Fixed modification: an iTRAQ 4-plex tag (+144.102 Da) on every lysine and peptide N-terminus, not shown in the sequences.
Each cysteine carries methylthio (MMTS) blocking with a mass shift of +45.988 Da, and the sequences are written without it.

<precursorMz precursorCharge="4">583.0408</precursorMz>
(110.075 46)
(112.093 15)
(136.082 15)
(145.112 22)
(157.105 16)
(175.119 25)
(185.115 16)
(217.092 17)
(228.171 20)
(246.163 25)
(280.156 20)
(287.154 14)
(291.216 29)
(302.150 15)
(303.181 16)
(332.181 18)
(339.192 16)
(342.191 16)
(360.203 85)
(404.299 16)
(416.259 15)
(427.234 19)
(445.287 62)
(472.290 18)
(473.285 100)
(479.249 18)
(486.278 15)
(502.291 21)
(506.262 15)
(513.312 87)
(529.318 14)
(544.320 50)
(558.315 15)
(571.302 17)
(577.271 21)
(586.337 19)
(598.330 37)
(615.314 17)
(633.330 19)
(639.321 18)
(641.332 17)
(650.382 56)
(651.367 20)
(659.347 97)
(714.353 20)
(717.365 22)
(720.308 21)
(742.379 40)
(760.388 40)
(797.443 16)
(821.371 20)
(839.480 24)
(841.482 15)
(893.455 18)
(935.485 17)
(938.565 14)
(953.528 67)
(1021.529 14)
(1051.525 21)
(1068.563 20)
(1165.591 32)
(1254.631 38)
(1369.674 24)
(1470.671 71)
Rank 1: TGGLADTVTDADDFRHPLQR (prob. 99%)
Modified residues: only the fixed ones | Molecular formula: C96[13C]3H157N30[15N]O34 | Monoisotopic mass: 2328.1580 Da | Precursor error: -10.3 ppm | Matched intensity: 50% | Protein match: Glycogen synthase (glgA, A0A2W1KN69) | Position in protein: 403-422 | Species: Acidithiobacillus ferrooxidans
Fragment ions:
473.285 → b4
659.347 → b6
513.312 → y4
360.203 → b3
953.528 → y7
445.287 → a4
650.382 → y5
544.320 → b5
742.379 → b7-H2O
760.388 → b7
1254.631 → y10
1165.591 → y9-H2O
175.119 → y1
1369.674 → y11
1051.525 → y8-NH3
1068.563 → y8
641.332 → b6-H2O
303.181 → b2
342.191 → b3-H2O
416.259 → y3

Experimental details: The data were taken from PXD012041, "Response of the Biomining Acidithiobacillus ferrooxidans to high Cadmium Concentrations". Species: Acidithiobacillus ferrooxidans ATCC 53993. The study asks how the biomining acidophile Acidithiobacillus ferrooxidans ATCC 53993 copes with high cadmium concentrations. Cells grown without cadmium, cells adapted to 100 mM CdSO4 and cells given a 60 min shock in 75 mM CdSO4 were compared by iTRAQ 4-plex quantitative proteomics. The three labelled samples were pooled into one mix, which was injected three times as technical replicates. The digesting enzyme was trypsin. Instrument = TripleTOF 5600.